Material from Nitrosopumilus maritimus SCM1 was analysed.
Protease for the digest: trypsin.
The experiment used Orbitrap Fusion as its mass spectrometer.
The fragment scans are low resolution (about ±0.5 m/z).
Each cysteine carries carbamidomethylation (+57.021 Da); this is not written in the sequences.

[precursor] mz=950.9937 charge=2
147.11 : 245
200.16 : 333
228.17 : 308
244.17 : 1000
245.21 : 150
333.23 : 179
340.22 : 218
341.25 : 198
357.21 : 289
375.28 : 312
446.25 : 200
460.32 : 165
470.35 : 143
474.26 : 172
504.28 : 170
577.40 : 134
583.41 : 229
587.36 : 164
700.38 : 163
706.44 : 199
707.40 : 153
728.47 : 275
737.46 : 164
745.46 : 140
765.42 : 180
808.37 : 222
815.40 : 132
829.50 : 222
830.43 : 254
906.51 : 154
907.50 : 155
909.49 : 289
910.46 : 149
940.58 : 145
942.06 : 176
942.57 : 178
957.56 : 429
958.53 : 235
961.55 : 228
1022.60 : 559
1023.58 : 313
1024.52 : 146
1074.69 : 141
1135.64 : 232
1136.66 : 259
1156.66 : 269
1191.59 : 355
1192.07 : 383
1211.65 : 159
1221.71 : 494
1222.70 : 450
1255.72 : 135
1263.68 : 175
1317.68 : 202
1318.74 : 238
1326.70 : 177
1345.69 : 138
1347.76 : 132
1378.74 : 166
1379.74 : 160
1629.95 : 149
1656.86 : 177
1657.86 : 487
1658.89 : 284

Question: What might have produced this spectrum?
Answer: IKFDADHLTDVADAITR
Match confidence: very strong, 98%

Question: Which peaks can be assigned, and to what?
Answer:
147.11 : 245 ?
200.16 : 333 ?
228.17 : 308 ?
244.17 : 1000 ?
245.21 : 150 ?
333.23 : 179 ?
340.22 : 218 ?
341.25 : 198 ?
357.21 : 289 ?
375.28 : 312 ?
446.25 : 200 ?
460.32 : 165 y4
470.35 : 143 ?
474.26 : 172 ?
504.28 : 170 b4
577.40 : 134 ?
583.41 : 229 ?
587.36 : 164 ?
700.38 : 163 ?
706.44 : 199 ?
707.40 : 153 ?
728.47 : 275 y7-NH3
737.46 : 164 ?
745.46 : 140 y7
765.42 : 180 ?
808.37 : 222 ?
815.40 : 132 ?
829.50 : 222 ?
830.43 : 254 y15^2
906.51 : 154 ?
907.50 : 155 ?
909.49 : 289 ?
910.46 : 149 ?
940.58 : 145 b8
942.06 : 176 prec-H2O^2
942.57 : 178 ?
957.56 : 429 ?
958.53 : 235 ?
961.55 : 228 y9
1022.60 : 559 ?
1023.58 : 313 ?
1024.52 : 146 ?
1074.69 : 141 y10
1135.64 : 232 ?
1136.66 : 259 ?
1156.66 : 269 b10
1191.59 : 355 ?
1192.07 : 383 ?
1211.65 : 159 y11
1221.71 : 494 ?
1222.70 : 450 ?
1255.72 : 135 b11
1263.68 : 175 ?
1317.68 : 202 ?
1318.74 : 238 ?
1326.70 : 177 y12 or b12
1345.69 : 138 ?
1347.76 : 132 ?
1378.74 : 166 ?
1379.74 : 160 ?
1629.95 : 149 ?
1656.86 : 177 ?
1657.86 : 487 ?
1658.89 : 284 ?